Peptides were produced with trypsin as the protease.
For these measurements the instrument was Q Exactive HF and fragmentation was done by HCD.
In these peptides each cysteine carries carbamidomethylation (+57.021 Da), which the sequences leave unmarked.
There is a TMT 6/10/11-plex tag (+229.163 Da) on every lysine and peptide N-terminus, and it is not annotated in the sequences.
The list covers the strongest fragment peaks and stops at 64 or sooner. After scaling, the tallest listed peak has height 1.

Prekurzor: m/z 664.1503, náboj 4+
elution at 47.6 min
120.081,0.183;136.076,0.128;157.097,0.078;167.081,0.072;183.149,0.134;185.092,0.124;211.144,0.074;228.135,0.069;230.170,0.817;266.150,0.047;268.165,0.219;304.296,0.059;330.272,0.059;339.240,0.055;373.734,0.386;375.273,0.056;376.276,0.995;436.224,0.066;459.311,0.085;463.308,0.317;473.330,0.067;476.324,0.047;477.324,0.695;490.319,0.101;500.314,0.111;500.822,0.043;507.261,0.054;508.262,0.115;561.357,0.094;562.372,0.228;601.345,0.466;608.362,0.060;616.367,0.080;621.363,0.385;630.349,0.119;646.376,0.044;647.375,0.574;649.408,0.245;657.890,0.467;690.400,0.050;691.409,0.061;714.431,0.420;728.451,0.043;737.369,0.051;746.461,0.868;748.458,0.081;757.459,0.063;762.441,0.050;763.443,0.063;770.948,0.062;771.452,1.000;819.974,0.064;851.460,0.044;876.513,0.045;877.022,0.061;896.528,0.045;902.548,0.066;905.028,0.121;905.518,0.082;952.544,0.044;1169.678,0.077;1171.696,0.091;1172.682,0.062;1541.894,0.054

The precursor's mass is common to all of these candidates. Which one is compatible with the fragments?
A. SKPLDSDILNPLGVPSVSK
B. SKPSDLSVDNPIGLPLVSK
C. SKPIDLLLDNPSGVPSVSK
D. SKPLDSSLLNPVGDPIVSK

Result: A, SKPLDSDILNPLGVPSVSK.

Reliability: 99%
Assigned peaks: 157.097 internal-GV, 167.081 internal-PS-H2O, 183.149 internal-PL-CO, 185.092 internal-PS, 211.144 internal-PL, 228.135 internal-LN, 230.170 intact tag, 268.165 internal-PLG, 373.734 y5++, 376.276 y1+, 463.308 y2+, 500.314 b5++, 562.372 y3+, 601.345 b7++, 649.408 y4+, 657.890 b8++, 714.431 b9++, 728.451 y5-H2O+, 746.461 y5+, 762.441 b10-H2O++, 771.452 b10++, 819.974 b11++, 876.513 b12++, 877.022 b12++ isotope, 902.548 y7+, 905.028 b13++, 1541.894 b10+